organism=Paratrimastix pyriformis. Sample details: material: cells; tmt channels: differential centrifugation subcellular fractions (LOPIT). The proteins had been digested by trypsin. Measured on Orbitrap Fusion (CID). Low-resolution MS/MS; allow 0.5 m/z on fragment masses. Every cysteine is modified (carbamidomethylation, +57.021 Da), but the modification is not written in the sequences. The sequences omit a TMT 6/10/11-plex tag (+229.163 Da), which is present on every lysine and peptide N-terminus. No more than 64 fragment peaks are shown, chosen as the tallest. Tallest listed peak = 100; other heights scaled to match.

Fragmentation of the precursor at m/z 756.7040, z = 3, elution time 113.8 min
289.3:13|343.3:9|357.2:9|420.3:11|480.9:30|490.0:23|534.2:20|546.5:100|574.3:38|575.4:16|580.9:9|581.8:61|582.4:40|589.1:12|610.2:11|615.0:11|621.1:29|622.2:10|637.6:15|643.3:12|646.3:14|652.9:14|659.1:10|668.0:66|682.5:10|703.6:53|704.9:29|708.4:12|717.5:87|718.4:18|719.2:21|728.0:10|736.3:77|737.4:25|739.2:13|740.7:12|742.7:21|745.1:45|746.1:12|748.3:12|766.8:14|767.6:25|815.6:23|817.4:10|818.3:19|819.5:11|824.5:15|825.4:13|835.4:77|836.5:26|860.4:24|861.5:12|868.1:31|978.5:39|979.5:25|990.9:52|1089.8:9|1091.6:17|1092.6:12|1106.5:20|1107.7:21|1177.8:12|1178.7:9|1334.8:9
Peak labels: 289.3 = y2 +NR, 420.3 = y3 +M, 534.2 = y4 +N, 736.3 = y6 +DS, 835.4 = y7 +V, 1106.5 = y10 +GDV, 343.3 = b1 +L, 574.3 = b3 +CA, 978.5 = b7, 1091.6 = b8 +I, 581.8 = b9^2+ +A, 668.0 = b11^2+ +GD, 717.5 = b12^2+ +V, 824.5 = b14^2+ +VD, 868.1 = b15^2+ +S, 990.9 = b17^2+ +NM, 817.4 = y7-H2O, 818.3 = y7-NH3, 659.1 = b11-H2O^2+, 708.4 = b12-H2O^2+, 546.5 = b8^2+ or a3, 815.6 = b14-H2O^2+ or b6, 575.4 = b3 13C, 737.4 = y6 13C, 819.5 = y7-NH3 13C, 836.5 = y7 13C, 979.5 = b7 13C, 1092.6 = b8 13C
Proposed peptide: LCAPGSYIAGDVVDSNMNR (confidence 99%)
Mods: only the fixed ones | Formula: C92[13C]4H155N26[15N]O32S2 | Monoisotopic mass: 2267.0877 Da | Bond coverage: 12 of 18 | From protein: SAM-dependent methyltransferase (PAPYR_7326, A0ABQ8UFV0) | Location: 196-214 | Protein's organism: Paratrimastix pyriformis | Measured neutral mass: 2267.090 Da | Residues the ladder does not order: C2-A3, P4-Y7, G10-D11, N18-R19